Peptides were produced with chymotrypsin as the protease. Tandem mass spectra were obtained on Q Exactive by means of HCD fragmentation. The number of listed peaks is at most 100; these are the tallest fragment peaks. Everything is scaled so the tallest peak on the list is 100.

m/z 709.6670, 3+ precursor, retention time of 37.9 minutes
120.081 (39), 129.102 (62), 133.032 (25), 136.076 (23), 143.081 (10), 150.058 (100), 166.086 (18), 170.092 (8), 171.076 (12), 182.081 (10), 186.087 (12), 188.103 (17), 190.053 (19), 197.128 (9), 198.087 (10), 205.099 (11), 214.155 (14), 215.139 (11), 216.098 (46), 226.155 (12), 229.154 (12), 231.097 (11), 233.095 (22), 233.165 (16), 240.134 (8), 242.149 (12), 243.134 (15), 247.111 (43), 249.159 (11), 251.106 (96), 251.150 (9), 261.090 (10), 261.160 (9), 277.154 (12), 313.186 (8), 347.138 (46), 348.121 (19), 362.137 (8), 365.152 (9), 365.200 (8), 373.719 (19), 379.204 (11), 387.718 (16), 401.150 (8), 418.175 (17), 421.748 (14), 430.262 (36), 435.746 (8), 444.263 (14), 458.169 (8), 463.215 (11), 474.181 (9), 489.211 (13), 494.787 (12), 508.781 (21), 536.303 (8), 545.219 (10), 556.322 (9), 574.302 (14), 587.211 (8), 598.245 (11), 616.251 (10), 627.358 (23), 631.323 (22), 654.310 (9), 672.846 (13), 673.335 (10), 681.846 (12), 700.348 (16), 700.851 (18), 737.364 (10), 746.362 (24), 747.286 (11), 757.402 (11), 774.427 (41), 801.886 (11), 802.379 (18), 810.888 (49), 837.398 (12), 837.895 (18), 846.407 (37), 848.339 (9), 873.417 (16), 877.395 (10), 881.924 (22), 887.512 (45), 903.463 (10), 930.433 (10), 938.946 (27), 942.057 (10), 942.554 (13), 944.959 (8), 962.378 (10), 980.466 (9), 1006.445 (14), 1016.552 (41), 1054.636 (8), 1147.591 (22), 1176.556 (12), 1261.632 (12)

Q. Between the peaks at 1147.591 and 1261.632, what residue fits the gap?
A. Gap 114.041: asparagine (N), residue mass 114.043.

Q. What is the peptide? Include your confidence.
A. KGKNQAFIEMNTEEAANTM
Match confidence: near certain, 99%
Runners-up: nothing close

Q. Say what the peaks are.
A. 150.058 [y1], 251.106 [y2], 810.888 [b14 2+], 347.138 [y3-H2O], 216.098 [internal NT], 887.512 [b8], 774.427 [b7], 1016.552 [b9], 120.081 [imm(F)], 846.407 [b15 2+], 938.946 [b17 2+], 746.362 [b13 2+], 627.358 [b6], 881.924 [b16 2+], 631.323 [b11 2+], 233.095 [y2-H2O], 1147.591 [b10], 508.781 [b9 2+], 348.121 [y3-NH3], 802.379 [b14-NH3 2+], 837.895 [b15-NH3 2+], 188.103 [internal NT-CO], 418.175 [y4-H2O], 873.417 [b16-NH3 2+], 387.718 [b7 2+], 233.165 [internal FI-CO], 243.134 [internal IE], 444.263 [b8 2+], 574.302 [b10 2+], 489.211 [y5-H2O], 672.846 [b12-H2O 2+], 186.087 [internal AN], 681.846 [b12 2+], 1261.632 [b11], 837.398 [b15-H2O 2+], 379.204 [b7-NH3 2+], 231.097 [internal TE], 215.139 [internal IE-CO], 801.886 [b14-H2O 2+], 757.402 [b7-NH3], 930.433 [b17-NH3 2+], 673.335 [b12-NH3 2+], 143.081 [internal AA], 198.087 [internal NT-H2O], 737.364 [b13-H2O 2+], 261.090 [internal EM], 474.181 [internal NTEE], 261.160 [internal FI], 365.152 [y3], 980.466 [b18-H2O 2+], 848.339 [y8-H2O], 556.322 [b5], 435.746 [b8-NH3 2+]